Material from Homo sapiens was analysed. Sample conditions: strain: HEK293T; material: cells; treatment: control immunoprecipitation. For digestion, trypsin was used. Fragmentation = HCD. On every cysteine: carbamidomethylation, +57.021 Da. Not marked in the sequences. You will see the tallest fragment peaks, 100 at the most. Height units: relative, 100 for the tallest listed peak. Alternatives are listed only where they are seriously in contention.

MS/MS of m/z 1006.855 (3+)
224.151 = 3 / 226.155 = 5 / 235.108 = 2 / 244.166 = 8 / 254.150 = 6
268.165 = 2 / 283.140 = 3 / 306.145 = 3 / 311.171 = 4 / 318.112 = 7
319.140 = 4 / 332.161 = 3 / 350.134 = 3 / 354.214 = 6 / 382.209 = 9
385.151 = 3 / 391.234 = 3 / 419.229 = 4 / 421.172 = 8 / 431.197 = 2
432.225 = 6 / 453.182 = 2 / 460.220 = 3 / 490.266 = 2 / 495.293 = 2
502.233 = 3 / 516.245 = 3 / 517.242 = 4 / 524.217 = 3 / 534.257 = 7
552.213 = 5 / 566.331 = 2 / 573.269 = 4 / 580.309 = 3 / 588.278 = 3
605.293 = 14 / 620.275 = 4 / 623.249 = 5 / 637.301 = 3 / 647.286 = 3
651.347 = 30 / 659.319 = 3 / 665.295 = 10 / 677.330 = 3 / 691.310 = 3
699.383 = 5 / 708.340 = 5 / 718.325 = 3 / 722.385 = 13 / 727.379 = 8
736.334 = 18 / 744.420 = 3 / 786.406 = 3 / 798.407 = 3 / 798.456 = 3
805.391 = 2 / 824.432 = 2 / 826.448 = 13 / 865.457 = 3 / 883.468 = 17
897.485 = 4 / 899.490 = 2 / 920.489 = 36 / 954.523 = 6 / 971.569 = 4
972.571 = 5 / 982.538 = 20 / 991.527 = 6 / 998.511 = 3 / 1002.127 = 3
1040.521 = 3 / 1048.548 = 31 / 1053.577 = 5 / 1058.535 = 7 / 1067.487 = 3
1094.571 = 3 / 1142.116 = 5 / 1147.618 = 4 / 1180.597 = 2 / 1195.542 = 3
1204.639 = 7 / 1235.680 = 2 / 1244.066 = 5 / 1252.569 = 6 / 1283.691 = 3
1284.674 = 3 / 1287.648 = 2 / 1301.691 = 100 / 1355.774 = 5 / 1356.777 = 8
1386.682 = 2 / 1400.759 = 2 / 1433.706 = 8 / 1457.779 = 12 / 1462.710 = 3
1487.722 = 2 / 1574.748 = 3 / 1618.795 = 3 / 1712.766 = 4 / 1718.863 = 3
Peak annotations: 244.166 (y2 +PK); 391.234 (y3 +F); 722.385 (y6 +PFS); 920.489 (y8 +PT); 991.527 (y9 +A); 1048.548 (y10 +G); 1147.618 (y11 +V); 1204.639 (y12 +G); 1301.691 (y13 +P); 651.347 (y13^2); 1400.759 (y14 +V); 1457.779 (y15 +G); 1142.116 (y24^2); 318.112 (b3 +MDA); 552.213 (b5 +YA); 665.295 (b6 +L); 736.334 (b7 +A); 1067.487 (b10 +PYA); 1195.542 (b12 +GA); 1252.569 (b13 +G); 1462.710 (b15 +PL); 1618.795 (b17 +VG); 226.155 (y2-H2O); 1283.691 (y13-H2O); 1284.674 (y13-NH3); 647.286 (b6-H2O); 718.325 (b7-H2O); 524.217 (a5); 637.301 (a6); 708.340 (a7); 235.108 (int. AY); 254.150 (int. GVP); 268.165 (int. GPL); 283.140 (int. GAGP); 306.145 (int. AYA); 311.171 (int. GVPG); 332.161 (int. APY); 350.134 (int. DAY); 382.209 (int. PGVGA); 419.229 (int. AYAL); 421.172 (int. DAYA); 460.220 (int. PYAGA); 517.242 (int. PYAGAG); 677.330 (int. PTPFSF)
Top hit: MDAYALAPYAGAGPLVGVPGVGAPTPFSFPK (confident, 99%)
PTMs: none; Molecular formula: C143H212N32O38S; Monoisotopic mass: 3017.5361 Da